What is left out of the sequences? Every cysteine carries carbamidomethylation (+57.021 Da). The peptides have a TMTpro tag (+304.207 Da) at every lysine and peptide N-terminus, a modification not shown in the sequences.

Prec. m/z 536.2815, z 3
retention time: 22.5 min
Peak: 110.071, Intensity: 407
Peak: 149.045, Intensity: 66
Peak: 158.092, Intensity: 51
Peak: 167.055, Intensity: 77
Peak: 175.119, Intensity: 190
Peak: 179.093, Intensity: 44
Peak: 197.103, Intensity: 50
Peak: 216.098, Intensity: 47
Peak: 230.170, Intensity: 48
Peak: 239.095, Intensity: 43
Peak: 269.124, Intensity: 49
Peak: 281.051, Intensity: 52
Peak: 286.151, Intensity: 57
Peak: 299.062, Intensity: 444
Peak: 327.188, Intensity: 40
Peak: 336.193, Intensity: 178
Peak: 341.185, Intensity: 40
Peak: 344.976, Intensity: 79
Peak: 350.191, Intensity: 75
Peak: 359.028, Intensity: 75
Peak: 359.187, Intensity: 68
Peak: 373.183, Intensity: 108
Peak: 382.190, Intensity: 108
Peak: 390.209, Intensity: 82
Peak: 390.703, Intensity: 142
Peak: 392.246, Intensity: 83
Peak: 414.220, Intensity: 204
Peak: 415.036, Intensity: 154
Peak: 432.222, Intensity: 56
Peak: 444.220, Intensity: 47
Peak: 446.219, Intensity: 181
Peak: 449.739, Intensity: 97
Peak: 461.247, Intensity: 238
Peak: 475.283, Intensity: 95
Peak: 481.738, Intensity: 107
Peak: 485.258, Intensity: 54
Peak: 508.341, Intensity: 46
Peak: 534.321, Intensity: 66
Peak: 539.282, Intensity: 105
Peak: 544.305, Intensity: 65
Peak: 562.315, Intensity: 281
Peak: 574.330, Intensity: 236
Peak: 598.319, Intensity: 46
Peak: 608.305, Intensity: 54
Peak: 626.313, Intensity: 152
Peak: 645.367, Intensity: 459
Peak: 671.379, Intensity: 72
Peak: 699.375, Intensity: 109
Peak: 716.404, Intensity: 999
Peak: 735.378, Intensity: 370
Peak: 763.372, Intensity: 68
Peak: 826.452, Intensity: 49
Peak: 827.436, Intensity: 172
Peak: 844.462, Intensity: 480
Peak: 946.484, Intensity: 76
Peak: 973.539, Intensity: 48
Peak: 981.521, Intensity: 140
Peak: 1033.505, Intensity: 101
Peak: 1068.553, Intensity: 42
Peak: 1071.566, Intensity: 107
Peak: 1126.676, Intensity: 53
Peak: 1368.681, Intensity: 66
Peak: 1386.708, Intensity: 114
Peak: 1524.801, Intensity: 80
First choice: SM(+15.99)SHQAAIASQR, confident, 99%
Mods: oxidation on M2 | Formula: C59[13C]7H112N20[15N]2O22S | Monoisotopic mass: 1605.8218 Da | Precursor error: +0.6 ppm | Bonds covered: 10 of 11 | Organism: Mus musculus
Interpreted peaks:
Peak: 110.071, Intensity: 407 imm H
Peak: 149.045, Intensity: 66 ?
Peak: 158.092, Intensity: 51 y1-NH3
Peak: 167.055, Intensity: 77 ?
Peak: 175.119, Intensity: 190 y1
Peak: 179.093, Intensity: 44 ?
Peak: 197.103, Intensity: 50 ?
Peak: 216.098, Intensity: 47 int(SQ)
Peak: 230.170, Intensity: 48 ?
Peak: 239.095, Intensity: 43 ?
Peak: 269.124, Intensity: 49 ?
Peak: 281.051, Intensity: 52 ?
Peak: 286.151, Intensity: 57 y2-NH3
Peak: 299.062, Intensity: 444 ?
Peak: 327.188, Intensity: 40 ?
Peak: 336.193, Intensity: 178 ?
Peak: 341.185, Intensity: 40 ?
Peak: 344.976, Intensity: 79 ?
Peak: 350.191, Intensity: 75 y7-NH3 2+
Peak: 359.028, Intensity: 75 ?
Peak: 359.187, Intensity: 68 ?
Peak: 373.183, Intensity: 108 y3-NH3
Peak: 382.190, Intensity: 108 b4 2+
Peak: 390.209, Intensity: 82 y3
Peak: 390.703, Intensity: 142 ?
Peak: 392.246, Intensity: 83 b1
Peak: 414.220, Intensity: 204 y8-NH3 2+
Peak: 415.036, Intensity: 154 ?
Peak: 432.222, Intensity: 56 ?
Peak: 444.220, Intensity: 47 y4-NH3
Peak: 446.219, Intensity: 181 b5 2+
Peak: 449.739, Intensity: 97 ?
Peak: 461.247, Intensity: 238 y4
Peak: 475.283, Intensity: 95 b2-CH4SO
Peak: 481.738, Intensity: 107 b6 2+
Peak: 485.258, Intensity: 54 ?
Peak: 508.341, Intensity: 46 ?
Peak: 534.321, Intensity: 66 ?
Peak: 539.282, Intensity: 105 b2
Peak: 544.305, Intensity: 65 ?
Peak: 562.315, Intensity: 281 b3-CH4SO
Peak: 574.330, Intensity: 236 y5
Peak: 598.319, Intensity: 46 a3
Peak: 608.305, Intensity: 54 ?
Peak: 626.313, Intensity: 152 b3
Peak: 645.367, Intensity: 459 y6
Peak: 671.379, Intensity: 72 ?
Peak: 699.375, Intensity: 109 y7-NH3
Peak: 716.404, Intensity: 999 y7
Peak: 735.378, Intensity: 370 a4
Peak: 763.372, Intensity: 68 b4
Peak: 826.452, Intensity: 49 y8-H2O
Peak: 827.436, Intensity: 172 y8-NH3
Peak: 844.462, Intensity: 480 y8
Peak: 946.484, Intensity: 76 ?
Peak: 973.539, Intensity: 48 ?
Peak: 981.521, Intensity: 140 y9
Peak: 1033.505, Intensity: 101 b7
Peak: 1068.553, Intensity: 42 y10
Peak: 1071.566, Intensity: 107 ?
Peak: 1126.676, Intensity: 53 ?
Peak: 1368.681, Intensity: 66 ?
Peak: 1386.708, Intensity: 114 ?
Peak: 1524.801, Intensity: 80 ?

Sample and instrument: Sampled organism(s): Mus musculus. The sample: material: chondrocytes; extract: total protein (unenriched); fraction: 07. Digestion enzyme: trypsin. What were the spectra measured on? Orbitrap Fusion Lumos.